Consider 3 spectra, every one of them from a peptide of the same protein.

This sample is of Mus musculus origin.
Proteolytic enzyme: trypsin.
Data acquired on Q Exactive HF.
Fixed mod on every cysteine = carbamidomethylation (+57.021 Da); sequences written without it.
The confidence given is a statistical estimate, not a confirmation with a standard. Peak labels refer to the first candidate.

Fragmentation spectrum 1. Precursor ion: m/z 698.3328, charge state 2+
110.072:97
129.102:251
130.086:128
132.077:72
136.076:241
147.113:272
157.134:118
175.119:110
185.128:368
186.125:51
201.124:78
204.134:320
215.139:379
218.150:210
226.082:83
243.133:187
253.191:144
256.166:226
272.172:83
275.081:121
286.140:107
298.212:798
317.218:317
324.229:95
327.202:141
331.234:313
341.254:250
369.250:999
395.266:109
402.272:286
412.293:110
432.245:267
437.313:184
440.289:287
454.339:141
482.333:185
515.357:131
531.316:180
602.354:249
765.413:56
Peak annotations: 129.102 (y1-H2O), 130.086 (y1-NH3), 136.076 (imm Y), 147.113 (y1), 186.125 (y2-H2O), 204.134 (y2), 215.139 (a2), 243.133 (b2), 286.140 (AVD internal), 317.218 (y3), 432.245 (y4), 531.316 (y5), 602.354 (y6), 765.413 (y7)
Possible identities:
  LENCNYAVDLGK - 99%

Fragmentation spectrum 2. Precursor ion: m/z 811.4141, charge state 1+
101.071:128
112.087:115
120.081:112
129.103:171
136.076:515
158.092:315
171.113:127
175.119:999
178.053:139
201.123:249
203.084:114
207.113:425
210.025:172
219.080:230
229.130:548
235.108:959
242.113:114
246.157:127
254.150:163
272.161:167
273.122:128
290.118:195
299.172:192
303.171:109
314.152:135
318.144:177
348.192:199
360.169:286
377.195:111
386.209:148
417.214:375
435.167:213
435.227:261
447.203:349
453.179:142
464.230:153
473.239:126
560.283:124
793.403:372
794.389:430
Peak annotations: 112.087 (imm R-NH3), 136.076 (imm Y), 175.119 (y1), 201.123 (IS internal), 203.084 (MA internal), 207.113 (a2), 219.080 (SM internal), 235.108 (b2), 246.157 (y2), 254.150 (AIS-H2O internal), 272.161 (AIS internal), 290.118 (SMA internal), 348.192 (b3), 377.195 (y3), 417.214 (b4-H2O), 435.227 (b4), 447.203 (y4-NH3), 464.230 (y4), 560.283 (y5-NH3), 793.403 (precursor-H2O), 794.389 (precursor-NH3)
Possible identities:
  YAISMAR - 99%

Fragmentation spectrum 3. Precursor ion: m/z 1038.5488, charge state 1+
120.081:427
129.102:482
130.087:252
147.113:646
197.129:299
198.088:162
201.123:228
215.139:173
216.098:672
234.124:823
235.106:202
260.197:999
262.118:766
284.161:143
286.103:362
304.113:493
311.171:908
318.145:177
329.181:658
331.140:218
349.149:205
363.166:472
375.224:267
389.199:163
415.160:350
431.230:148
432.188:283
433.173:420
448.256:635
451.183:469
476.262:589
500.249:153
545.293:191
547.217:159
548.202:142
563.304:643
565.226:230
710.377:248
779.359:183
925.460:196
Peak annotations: 120.081 (imm F), 129.102 (y1-H2O), 147.113 (y1), 215.139 (b2), 260.197 (y2), 286.103 (STD-H2O internal), 304.113 (STD internal), 329.181 (b3), 331.140 (NFS-H2O internal), 349.149 (NFS internal), 363.166 (TNF internal), 375.224 (y3), 451.183 (FSTD internal), 545.293 (y5-H2O), 563.304 (y5), 710.377 (y6), 779.359 (b7), 925.460 (y8)
Possible identities:
  ITNFSTDIK - 99%

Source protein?
Plastin-2 (Lcp1, Q61233).

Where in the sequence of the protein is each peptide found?
ITNFSTDIK (286-294), LENCNYAVDLGK (457-468), YAISMAR (585-591).

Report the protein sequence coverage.
Of the 627 residues in the protein, the peptides cover 28, or 4%.